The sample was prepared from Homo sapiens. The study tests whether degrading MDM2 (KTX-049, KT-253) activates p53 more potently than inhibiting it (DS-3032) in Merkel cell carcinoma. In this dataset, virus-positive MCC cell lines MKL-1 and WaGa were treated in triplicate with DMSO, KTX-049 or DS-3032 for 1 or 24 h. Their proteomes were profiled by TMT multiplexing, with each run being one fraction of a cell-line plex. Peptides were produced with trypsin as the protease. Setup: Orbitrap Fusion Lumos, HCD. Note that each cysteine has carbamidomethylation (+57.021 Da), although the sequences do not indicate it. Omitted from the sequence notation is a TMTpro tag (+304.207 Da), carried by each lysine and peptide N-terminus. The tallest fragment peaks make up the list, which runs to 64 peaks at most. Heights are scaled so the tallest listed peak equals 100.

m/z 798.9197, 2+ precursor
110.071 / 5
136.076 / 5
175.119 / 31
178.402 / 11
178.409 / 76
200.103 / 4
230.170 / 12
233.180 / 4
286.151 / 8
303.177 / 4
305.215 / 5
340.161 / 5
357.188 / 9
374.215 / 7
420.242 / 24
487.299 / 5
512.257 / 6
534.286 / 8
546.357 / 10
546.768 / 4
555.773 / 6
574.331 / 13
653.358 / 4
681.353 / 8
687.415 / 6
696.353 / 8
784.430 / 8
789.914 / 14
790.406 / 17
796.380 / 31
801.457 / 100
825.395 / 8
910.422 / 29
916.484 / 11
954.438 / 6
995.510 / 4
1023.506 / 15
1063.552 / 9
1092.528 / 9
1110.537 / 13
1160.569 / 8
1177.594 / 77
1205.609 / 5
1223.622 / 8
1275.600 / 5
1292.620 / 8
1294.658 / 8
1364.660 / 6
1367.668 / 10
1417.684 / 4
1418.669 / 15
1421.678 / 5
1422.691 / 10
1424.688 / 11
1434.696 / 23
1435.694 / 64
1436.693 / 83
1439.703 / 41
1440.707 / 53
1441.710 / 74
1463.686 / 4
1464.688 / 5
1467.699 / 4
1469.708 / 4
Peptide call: DNFDNISLAQR [99%]
Modifications: only the fixed ones
Theoretical neutral mass: 1595.8228 Da
Mass error: +1.3 ppm
Backbone bonds with an ion: 10 of 10
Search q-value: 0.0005
Neutral mass: 1595.825 Da
Peptide ends: one end was not made by the enzyme
Stretches of unproven order: none
Peak identities: {"y1": 175.119, "internal AQ": 200.103, "y2-NH3": 286.151, "y2": 303.177, "whole tag": 305.215, "y3-NH3": 357.188, "y3": 374.215, "b1": 420.242, "y4": 487.299, "b2": 534.286, "y5": 574.331, "a3": 653.358, "b3": 681.353, "y6": 687.415, "y7-NH3": 784.430, "precursor-H2O^2": 789.914, "precursor-NH3^2": 790.406, "b4": 796.380, "y7": 801.457, "b5": 910.422, "y8": 916.484, "a6": 995.510, "b6": 1023.506, "y9": 1063.552, "b7-H2O": 1092.528, "b7": 1110.537, "y10-NH3": 1160.569, "y10": 1177.594, "b8-H2O": 1205.609, "b8": 1223.622, "b9": 1294.658}